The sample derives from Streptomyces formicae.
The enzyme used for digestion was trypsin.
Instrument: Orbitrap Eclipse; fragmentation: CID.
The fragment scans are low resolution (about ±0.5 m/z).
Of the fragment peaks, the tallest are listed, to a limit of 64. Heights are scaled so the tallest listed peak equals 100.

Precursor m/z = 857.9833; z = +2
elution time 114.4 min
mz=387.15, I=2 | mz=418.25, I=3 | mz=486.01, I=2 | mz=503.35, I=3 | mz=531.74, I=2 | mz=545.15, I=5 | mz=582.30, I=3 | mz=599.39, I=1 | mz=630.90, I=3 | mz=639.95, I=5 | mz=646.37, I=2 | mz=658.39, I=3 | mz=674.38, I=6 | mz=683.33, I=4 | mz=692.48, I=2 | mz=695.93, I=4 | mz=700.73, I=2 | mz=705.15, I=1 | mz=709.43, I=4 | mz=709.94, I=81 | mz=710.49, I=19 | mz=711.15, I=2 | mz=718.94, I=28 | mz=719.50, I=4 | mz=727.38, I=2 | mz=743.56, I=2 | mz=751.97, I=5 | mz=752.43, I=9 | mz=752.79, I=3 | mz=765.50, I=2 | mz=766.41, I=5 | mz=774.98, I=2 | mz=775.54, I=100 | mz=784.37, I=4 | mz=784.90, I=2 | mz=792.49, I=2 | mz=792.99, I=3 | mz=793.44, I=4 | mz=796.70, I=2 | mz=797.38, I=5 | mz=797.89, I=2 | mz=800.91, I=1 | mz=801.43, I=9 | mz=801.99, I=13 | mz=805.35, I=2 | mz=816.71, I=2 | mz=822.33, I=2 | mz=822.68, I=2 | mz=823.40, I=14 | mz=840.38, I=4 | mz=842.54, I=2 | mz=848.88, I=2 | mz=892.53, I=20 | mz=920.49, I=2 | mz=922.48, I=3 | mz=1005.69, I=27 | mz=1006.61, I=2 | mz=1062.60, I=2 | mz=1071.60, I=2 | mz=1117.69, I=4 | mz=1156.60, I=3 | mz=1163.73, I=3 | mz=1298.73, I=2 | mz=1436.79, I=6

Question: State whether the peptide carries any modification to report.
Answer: Yes, a TMTpro tag on the N-terminus.

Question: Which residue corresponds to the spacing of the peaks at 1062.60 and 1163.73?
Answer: The gap is 101.13, which matches threonine (T), residue mass 101.05.

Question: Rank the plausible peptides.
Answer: {"(tmtpro)-LDLFVIGTDSALF": "99%"}

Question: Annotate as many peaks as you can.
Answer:
710.49 → y_7
823.40 → y_8
922.48 → y_9
418.25 → b_1
646.37 → b_3
793.44 → b_4
892.53 → b_5
1005.69 → b_6
1062.60 → b_7
1163.73 → b_8
1436.79 → b_11
775.54 → b_4-18
1006.61 → b_6+i

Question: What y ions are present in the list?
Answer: y7, y8 and y9.